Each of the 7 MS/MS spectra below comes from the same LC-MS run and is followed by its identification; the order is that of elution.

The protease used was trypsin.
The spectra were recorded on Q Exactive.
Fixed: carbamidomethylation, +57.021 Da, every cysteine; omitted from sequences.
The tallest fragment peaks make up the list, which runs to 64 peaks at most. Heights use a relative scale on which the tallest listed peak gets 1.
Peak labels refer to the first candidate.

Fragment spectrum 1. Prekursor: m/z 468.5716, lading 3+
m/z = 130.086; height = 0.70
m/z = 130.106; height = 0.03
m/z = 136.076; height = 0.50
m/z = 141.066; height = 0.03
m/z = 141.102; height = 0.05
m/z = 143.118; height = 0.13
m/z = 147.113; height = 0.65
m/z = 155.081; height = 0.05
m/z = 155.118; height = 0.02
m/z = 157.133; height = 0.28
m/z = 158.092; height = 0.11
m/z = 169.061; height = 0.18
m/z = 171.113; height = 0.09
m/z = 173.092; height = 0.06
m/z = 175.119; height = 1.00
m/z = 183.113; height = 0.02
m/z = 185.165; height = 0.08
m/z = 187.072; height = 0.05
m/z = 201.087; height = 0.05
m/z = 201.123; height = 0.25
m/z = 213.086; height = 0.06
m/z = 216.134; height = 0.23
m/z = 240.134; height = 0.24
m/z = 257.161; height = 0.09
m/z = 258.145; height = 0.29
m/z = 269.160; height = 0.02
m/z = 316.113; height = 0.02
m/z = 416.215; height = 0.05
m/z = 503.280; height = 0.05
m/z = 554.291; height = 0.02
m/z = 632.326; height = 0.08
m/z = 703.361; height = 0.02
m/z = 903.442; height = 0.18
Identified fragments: y1-NH3 at 130.086 | y1 at 147.113 | b2-H2O at 169.061 | b2 at 187.072 | y2-H2O at 257.161 | a3 at 258.145 | int AED at 316.113 | int SKAE at 416.215 | y4 at 503.280 | b6-H2O at 554.291 | y5 at 632.326 | y6 at 703.361 | y8 at 903.442
ID: EGVSKAEAEDIQK, probability 99%
Modified residues: none
Calculated mass: 1402.6940 Da
Error: -0.7 ppm

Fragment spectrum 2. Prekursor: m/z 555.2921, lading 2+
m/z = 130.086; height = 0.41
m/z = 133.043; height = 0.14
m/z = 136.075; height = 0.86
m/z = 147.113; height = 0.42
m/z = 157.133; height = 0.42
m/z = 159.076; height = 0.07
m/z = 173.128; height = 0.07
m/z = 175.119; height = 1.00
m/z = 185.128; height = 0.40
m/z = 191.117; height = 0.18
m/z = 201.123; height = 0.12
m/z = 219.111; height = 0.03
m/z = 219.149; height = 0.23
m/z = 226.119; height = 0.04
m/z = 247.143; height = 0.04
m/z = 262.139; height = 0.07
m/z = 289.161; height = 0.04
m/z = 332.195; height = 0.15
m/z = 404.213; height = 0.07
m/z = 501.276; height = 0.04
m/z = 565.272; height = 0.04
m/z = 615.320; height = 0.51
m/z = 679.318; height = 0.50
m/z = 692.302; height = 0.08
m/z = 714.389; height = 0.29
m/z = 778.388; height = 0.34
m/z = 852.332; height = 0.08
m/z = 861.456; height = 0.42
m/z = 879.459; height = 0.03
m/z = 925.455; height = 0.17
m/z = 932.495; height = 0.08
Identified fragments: a2 at 157.133 | y1 at 175.119 | b2 at 185.128 | int AF-CO at 191.117 | int AF at 219.111 | int FV-CO at 219.149 | int FV at 247.143 | b3 at 332.195 | y4-CH4SO at 501.276 | y4 at 565.272 | y5-CH4SO at 615.320 | y5 at 679.318 | y6-CH4SO at 714.389 | y6 at 778.388 | y7-CH4SO at 861.456 | y7 at 925.455 | y8-CH4SO at 932.495
ID: LAFVNKM[Oxidation]DR, probability 99%
Modified residues: oxidation on M7
Calculated mass: 1108.5699 Da
Error: -0.2 ppm

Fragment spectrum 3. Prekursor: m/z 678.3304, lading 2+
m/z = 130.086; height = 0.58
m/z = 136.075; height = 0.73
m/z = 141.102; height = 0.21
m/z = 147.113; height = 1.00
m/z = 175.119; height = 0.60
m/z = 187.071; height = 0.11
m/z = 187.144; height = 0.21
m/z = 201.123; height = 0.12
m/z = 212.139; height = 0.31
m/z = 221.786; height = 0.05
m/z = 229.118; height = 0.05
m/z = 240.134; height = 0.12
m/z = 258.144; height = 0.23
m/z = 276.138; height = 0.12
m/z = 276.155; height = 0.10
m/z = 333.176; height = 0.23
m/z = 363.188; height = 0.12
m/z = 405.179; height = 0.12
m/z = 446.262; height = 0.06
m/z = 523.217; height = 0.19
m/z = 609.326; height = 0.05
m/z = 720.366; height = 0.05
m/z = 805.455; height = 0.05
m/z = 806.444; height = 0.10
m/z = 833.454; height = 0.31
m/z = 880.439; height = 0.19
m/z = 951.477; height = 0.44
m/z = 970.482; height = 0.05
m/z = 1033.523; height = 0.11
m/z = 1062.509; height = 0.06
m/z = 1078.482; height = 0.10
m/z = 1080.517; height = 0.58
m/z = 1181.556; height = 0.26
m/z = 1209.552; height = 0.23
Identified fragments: y1-NH3 at 130.086 | imm(Y) at 136.075 | y1 at 147.113 | int GE at 187.071 | b2-CH4SO at 212.139 | y2-H2O at 258.144 | b2 at 276.138 | y2 at 276.155 | y3 at 333.176 | b3 at 405.179 | y4 at 446.262 | y5 at 609.326 | y8 at 880.439 | y9 at 951.477 | a11 at 1181.556 | b11 at 1209.552
ID: M[Oxidation]KEAAEAYLGEK, probability 99%
Modified residues: oxidation on M1
Calculated mass: 1354.6439 Da
Error: +1.8 ppm

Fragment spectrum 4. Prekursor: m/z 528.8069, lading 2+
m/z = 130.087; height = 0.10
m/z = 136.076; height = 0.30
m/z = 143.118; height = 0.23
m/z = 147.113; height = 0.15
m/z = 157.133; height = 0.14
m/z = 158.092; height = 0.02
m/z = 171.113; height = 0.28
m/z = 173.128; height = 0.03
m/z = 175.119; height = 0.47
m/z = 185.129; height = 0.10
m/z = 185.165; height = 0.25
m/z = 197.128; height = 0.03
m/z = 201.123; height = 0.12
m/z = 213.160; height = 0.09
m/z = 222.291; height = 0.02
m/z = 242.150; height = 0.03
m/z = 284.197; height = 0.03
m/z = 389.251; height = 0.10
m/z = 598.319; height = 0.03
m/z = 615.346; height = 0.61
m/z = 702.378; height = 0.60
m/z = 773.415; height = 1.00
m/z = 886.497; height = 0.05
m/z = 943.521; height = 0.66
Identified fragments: a2 at 143.118 | int IA-CO at 157.133 | y1-NH3 at 158.092 | b2 at 171.113 | y1 at 175.119 | int IA at 185.129 | int GIA at 242.150 | b3 at 284.197 | y3 at 389.251 | y5-NH3 at 598.319 | y5 at 615.346 | y6 at 702.378 | y7 at 773.415 | y8 at 886.497 | y9 at 943.521
ID: IGIASPETIR, probability 99%
Modified residues: none
Calculated mass: 1055.5975 Da
Error: +1.6 ppm

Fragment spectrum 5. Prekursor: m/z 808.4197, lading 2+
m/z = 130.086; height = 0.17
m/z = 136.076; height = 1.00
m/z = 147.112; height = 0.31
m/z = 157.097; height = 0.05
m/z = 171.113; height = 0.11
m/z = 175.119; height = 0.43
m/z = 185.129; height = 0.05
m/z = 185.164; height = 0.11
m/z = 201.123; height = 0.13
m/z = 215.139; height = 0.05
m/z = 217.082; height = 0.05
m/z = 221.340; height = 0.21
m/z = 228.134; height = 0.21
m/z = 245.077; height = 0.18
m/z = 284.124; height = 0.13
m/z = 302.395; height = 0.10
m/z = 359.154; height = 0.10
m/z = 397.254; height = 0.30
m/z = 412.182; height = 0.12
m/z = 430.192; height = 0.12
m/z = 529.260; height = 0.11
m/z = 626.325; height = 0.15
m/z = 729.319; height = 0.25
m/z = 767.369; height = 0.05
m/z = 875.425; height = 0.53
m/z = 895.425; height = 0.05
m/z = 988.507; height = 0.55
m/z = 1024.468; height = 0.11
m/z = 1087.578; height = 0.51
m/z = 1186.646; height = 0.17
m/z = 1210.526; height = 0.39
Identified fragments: y1-NH3 at 130.086 | imm(Y) at 136.076 | y1 at 147.112 | int VG at 157.097 | int AV at 171.113 | int VGA at 228.134 | b3-H2O at 284.124 | b4 at 359.154 | y3 at 397.254 | b5-H2O at 412.182 | b5 at 430.192 | b6 at 529.260 | y7 at 875.425 | y8 at 988.507 | y9 at 1087.578 | y10 at 1186.646
ID: DSVGAVVLGEYEHIK, probability 99%
Modified residues: none
Calculated mass: 1614.8253 Da
Error: -0.3 ppm

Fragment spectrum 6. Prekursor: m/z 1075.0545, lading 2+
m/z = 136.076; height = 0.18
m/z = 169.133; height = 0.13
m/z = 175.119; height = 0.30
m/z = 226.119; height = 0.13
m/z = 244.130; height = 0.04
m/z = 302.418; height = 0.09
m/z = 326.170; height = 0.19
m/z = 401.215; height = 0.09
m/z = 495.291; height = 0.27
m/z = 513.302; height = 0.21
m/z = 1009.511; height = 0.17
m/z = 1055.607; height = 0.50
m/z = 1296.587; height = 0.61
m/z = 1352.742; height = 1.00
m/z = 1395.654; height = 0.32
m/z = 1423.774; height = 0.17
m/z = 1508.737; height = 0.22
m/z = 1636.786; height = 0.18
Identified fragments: y1 at 175.119 | int DK at 244.130 | y3 at 401.215 | b5-H2O at 495.291 | b5 at 513.302 | y8 at 1009.511 | y11 at 1296.587 | y12 at 1395.654 | y13 at 1508.737 | y14 at 1636.786
ID: IGDKVQIVGDDFFVTNPER, probability 90%
Modified residues: none
Calculated mass: 2148.0851 Da
Error: +4.3 ppm

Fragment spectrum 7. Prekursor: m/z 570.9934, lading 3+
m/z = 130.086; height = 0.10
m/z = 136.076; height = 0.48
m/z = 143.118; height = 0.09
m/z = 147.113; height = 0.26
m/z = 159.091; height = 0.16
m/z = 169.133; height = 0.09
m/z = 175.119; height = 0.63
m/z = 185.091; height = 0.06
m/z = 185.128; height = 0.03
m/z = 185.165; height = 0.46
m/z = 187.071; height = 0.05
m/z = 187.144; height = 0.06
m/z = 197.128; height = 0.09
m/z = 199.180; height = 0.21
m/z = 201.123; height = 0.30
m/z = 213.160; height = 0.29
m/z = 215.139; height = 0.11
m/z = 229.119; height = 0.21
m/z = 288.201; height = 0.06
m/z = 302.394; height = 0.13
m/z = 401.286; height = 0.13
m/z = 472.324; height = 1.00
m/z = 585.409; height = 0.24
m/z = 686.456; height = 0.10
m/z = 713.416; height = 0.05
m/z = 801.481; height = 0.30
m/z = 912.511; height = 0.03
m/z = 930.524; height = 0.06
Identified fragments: y1 at 175.119 | int PS at 185.091 | int IA at 185.128 | a2 at 185.165 | int GE at 187.071 | int TI-CO at 187.144 | int TI-H2O at 197.128 | int VE-CO at 201.123 | b2 at 213.160 | int TI at 215.139 | int VE at 229.119 | y2 at 288.201 | y3 at 401.286 | y4 at 472.324 | y5 at 585.409 | y6 at 686.456 | y7 at 801.481 | y8-H2O at 912.511 | y8 at 930.524
ID: VLVGEPSVEDTIAILR, probability 99%
Modified residues: none
Calculated mass: 1709.9564 Da
Error: +1.2 ppm